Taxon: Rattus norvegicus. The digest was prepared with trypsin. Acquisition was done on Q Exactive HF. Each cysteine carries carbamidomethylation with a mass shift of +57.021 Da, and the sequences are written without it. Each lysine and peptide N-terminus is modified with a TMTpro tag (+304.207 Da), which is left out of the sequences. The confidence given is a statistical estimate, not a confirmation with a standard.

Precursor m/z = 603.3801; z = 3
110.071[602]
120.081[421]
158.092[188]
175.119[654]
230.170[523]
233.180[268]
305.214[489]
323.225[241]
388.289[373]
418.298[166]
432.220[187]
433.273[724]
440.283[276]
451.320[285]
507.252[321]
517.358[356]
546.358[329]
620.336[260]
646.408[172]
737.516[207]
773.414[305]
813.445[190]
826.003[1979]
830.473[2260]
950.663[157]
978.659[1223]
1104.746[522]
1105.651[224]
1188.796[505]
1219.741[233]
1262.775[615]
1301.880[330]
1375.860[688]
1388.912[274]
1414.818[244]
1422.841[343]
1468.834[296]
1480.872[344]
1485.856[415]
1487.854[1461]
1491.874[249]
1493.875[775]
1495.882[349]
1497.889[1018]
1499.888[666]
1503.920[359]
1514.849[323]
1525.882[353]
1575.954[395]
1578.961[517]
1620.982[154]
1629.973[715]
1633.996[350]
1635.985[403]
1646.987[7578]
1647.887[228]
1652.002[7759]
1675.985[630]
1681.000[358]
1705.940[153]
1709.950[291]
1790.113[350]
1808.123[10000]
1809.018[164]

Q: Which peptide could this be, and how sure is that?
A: {"QIKPLLSASSR": "confident"}

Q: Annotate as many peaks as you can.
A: 1808.123: p, 830.473: y8, 978.659: b3, 433.273: b1, 1375.860: y10, 175.119: y1, 1262.775: y9, 1188.796: b5, 305.214: intact tag, 1301.880: b6, 546.358: b2, 507.252: y5, 1388.912: b7, 620.336: y6, 813.445: y8-NH3, 158.092: y1-NH3, 950.663: a3

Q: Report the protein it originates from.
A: E3 ubiquitin-protein ligase HUWE1 (Huwe1, P51593), residues 1124 to 1134.

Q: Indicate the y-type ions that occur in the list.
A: y1, y5, y6, y8, y9 and y10.